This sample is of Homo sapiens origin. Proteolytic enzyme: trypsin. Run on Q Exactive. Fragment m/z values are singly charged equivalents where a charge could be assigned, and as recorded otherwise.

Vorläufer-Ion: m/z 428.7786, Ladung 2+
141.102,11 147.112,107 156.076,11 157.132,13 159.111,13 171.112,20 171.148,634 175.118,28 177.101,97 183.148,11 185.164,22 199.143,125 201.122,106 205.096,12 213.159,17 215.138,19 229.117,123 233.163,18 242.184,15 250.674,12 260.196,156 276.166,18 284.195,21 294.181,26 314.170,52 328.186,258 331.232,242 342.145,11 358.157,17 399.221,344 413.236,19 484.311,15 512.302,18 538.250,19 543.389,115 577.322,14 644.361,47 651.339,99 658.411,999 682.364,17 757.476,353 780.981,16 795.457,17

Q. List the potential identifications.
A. VVDIVALK (confidence 99%)

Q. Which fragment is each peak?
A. {"147.112": "y1", "171.112": "internal VA", "171.148": "a2", "185.164": "internal IV-CO", "199.143": "b2", "201.122": "internal DI-CO", "213.159": "internal IV", "229.117": "internal DI", "242.184": "y2-H2O", "260.196": "y2", "284.195": "internal IVA", "314.170": "b3", "328.186": "internal VDI", "331.232": "y3", "399.221": "internal DIVA", "543.389": "y5", "658.411": "y6", "757.476": "y7"}

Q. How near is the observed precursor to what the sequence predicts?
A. Calculated m/z 428.7788 implies an error of -0.4 ppm.

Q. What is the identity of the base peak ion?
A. m/z 658.411 is labelled y6, which refers to the last 6 residues (DIVALK), charge 1+.

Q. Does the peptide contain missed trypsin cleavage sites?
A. It has none.

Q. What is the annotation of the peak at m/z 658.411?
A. The peak at m/z 658.411 is the ion y6, which here means the last 6 residues (DIVALK), charge 1+.